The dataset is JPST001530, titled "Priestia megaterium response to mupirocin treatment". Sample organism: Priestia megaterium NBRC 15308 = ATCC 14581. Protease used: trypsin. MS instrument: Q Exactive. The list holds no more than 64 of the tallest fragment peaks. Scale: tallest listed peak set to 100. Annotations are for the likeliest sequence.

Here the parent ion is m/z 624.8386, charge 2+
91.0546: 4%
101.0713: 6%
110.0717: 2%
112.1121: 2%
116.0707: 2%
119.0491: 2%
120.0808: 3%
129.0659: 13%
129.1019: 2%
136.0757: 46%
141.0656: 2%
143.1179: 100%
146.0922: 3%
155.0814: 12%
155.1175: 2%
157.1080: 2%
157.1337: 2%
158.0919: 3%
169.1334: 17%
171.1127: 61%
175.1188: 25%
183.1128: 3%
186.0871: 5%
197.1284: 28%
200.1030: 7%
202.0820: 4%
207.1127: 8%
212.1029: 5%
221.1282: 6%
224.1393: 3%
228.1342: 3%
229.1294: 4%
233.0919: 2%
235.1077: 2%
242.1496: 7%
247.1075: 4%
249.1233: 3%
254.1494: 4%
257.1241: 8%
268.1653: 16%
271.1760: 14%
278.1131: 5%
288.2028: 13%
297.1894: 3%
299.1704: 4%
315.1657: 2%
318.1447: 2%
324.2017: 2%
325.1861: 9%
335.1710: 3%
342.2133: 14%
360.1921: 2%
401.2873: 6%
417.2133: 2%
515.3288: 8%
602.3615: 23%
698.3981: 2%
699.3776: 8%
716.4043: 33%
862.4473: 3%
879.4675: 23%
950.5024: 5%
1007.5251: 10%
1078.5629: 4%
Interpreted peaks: 175.1188 -> y1 +R, 288.2028 -> y2 +L, 401.2873 -> y3 +I, 515.3288 -> y4 +N, 602.3615 -> y5 +S, 716.4043 -> y6 +N, 879.4675 -> y7 +Y, 950.5024 -> y8 +A, 1007.5251 -> y9 +G, 1078.5629 -> y10 +A, 171.1127 -> b2 +GL, 242.1496 -> b3 +A, 299.1704 -> b4 +G, 157.1080 -> y1-H2O, 158.0919 -> y1-NH3, 271.1760 -> y2-NH3, 698.3981 -> y6-H2O, 699.3776 -> y6-NH3, 862.4473 -> y7-NH3, 224.1393 -> b3-H2O, 143.1179 -> a2, 101.0713 -> int. AG-CO, 129.0659 -> int. AG, 200.1030 -> int. AGA, 202.0820 -> int. NS, 207.1127 -> int. AY-CO, 228.1342 -> int. NI, 235.1077 -> int. AY, 278.1131 -> int. YN, 315.1657 -> int. SNI, 136.0757 -> imm Y
Leading candidate: GLAGAYNSNILR (confident)
Modifications: none; Molecular formula: C54H89N17O17; Monoisotopic mass: 1247.6622 Da; Error: +0.3 ppm; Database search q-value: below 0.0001; Source protein: ATP synthase gamma chain (atpG, A0A0B6ARG1); Position in protein: 86-97; Taxon: Priestia megaterium; Neutral mass: 1247.663 Da